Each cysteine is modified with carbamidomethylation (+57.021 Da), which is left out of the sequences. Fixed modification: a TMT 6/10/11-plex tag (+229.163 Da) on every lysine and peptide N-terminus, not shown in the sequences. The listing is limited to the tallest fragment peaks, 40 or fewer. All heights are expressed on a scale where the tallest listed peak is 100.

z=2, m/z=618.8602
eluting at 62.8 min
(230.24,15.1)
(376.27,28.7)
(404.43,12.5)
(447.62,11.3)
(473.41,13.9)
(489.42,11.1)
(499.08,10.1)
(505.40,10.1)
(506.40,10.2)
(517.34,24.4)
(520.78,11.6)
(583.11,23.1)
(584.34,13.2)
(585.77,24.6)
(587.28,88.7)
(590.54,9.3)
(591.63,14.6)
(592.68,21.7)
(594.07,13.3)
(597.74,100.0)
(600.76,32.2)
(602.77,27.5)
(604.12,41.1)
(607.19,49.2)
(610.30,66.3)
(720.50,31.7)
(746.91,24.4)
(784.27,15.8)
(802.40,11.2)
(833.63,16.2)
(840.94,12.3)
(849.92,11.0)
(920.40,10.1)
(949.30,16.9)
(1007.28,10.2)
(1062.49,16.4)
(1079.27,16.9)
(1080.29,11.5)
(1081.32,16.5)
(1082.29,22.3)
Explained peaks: prec-H2O(2+) = 610.30; y6 = 720.50; a2 = 376.27; b3 = 517.34; b8 = 1062.49; y7 = 833.63; b2 = 404.43; b6 = 802.40; a3 = 489.42; y8 = 920.40
ID: SSLPSTFIR
Certainty: confident, 99%
Mods: only the fixed ones
Elemental formula: C53[13C]4H94N13[15N]O16
Explained intensity: 25%
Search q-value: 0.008
Taxon: Homo sapiens
Neutral mass: 1235.706 Da
Order not fixed by the main ion series: P4-T6, F7-I8

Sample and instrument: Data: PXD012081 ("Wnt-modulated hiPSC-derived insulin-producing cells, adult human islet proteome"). The sample was prepared from Homo sapiens. Experimental condition: run type: fraction series; material: hiPSC-derived pancreatic endocrine cells and adult pancreatic islets (mixed in TMT pool); extract: basic pH reversed-phase peptide fraction. Enzyme used for proteolysis: trypsin. Data were collected with CID fragmentation on Orbitrap Fusion. MS2 resolution: low (0.5 m/z tolerance).